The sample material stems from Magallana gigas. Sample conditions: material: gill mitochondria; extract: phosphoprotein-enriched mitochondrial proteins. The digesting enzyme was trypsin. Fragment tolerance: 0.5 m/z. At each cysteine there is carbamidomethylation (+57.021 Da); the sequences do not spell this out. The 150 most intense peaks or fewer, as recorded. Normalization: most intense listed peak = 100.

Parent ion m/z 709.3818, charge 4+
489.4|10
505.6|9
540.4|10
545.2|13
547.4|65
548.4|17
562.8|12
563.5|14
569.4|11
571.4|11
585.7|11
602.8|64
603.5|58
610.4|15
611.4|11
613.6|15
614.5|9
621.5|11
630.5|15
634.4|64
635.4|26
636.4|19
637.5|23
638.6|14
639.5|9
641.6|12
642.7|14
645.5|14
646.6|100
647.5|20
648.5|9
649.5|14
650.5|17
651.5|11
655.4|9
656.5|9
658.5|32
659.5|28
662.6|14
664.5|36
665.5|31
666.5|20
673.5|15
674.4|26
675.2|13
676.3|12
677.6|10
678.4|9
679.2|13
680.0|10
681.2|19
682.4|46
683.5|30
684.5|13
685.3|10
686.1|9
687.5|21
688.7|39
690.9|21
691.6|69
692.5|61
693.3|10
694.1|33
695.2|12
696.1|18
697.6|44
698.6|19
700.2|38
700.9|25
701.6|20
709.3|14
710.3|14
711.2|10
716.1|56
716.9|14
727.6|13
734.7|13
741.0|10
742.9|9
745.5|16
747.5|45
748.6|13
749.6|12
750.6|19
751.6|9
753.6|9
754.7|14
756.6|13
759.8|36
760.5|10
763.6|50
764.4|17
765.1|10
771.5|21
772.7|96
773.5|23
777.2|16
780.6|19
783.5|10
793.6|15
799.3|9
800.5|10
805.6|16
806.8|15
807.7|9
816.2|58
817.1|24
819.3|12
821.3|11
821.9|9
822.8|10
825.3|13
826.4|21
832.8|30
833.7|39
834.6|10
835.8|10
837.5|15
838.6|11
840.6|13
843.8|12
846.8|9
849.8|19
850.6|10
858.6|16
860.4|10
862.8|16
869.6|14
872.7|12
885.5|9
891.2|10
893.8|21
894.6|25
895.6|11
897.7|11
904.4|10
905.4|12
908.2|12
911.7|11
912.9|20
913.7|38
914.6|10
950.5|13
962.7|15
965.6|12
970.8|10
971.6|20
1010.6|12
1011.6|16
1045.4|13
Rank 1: LGTPAEISAAVCFLLSPAAAFISGETLK (confidence 90%)
Modified residues: only the fixed ones
Chemical formula: C129H208N30O39S
Monoisotopic mass: 2833.4936 Da
Precursor mass error: +1.6 ppm
Bonds covered: 12 of 27
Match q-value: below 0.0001
Protein match: Peroxisomal trans-2-enoyl-CoA reductase (A0A8W8MZC4)
Organism: Magallana gigas
Precursor neutral mass: 2833.498 Da
Fragment matches: 646.6 = y(13)(2+), 772.7 = b(15)(2+), 547.4 = y(5), 634.4 = y(6), 816.2 = b(16)(2+), 716.1 = b(14)(2+), 682.4 = b(7), 747.5 = y(7), 759.8 = y(15)(2+), 635.4 = y(6) 13C, 894.6 = y(8), 548.4 = y(5) 13C, 748.6 = y(7) 13C, 1010.6 = b(11), 965.6 = y(9), 895.6 = y(8) 13C, 569.4 = b(6)